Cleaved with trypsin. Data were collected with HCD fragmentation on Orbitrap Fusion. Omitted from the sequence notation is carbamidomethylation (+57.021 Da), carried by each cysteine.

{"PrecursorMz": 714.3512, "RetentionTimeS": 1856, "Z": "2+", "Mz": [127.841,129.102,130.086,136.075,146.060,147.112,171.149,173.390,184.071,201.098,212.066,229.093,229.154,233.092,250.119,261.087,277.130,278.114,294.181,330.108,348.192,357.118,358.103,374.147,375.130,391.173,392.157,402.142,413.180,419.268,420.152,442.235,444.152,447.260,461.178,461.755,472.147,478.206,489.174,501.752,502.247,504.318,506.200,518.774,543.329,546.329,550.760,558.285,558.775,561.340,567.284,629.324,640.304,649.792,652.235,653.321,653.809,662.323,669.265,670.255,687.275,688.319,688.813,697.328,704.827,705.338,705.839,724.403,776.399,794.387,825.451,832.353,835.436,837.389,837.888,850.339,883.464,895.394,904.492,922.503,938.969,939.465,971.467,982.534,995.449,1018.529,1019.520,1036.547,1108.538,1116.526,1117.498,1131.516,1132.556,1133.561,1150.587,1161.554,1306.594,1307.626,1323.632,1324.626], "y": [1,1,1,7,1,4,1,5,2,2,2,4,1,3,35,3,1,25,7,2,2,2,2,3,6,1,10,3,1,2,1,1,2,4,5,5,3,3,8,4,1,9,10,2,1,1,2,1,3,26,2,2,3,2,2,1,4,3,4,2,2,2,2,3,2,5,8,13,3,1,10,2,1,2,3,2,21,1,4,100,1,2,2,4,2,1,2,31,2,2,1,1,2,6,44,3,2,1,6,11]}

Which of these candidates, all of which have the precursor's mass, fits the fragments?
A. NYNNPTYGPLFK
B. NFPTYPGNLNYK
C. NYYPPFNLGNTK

Answer: A
b and y ions matched to peaks: 14 for A, 1 for B and 3 for C.

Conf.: 0.99
Matched peaks: 922.503 is y8; 1150.587 is y10; 250.119 is a2; 1036.547 is y9; 561.340 is y5; 278.114 is b2; 724.403 is y6; 392.157 is b3; 825.451 is y7; 506.200 is b4; 504.318 is y4; 489.174 is b4-NH3; 705.839 is precursor-NH3²⁺; 294.181 is y2; 136.075 is imm(Y); 1133.561 is y10-NH3; 375.130 is b3-NH3; 461.755 is y8²⁺; 229.093 is int(NN); 147.112 is y1; 904.492 is y8-H2O; 261.087 is b2-NH3; 478.206 is a4; 374.147 is b3-H2O; 1019.520 is y9-NH3; 201.098 is int(NN-CO); 567.284 is y10-NH3²⁺; 518.774 is y9²⁺; 850.339 is b7-NH3; 687.275 is b6-NH3; 130.086 is y1-NH3; 1018.529 is y9-H2O; 129.102 is y1-H2O; 1117.498 is b10-NH3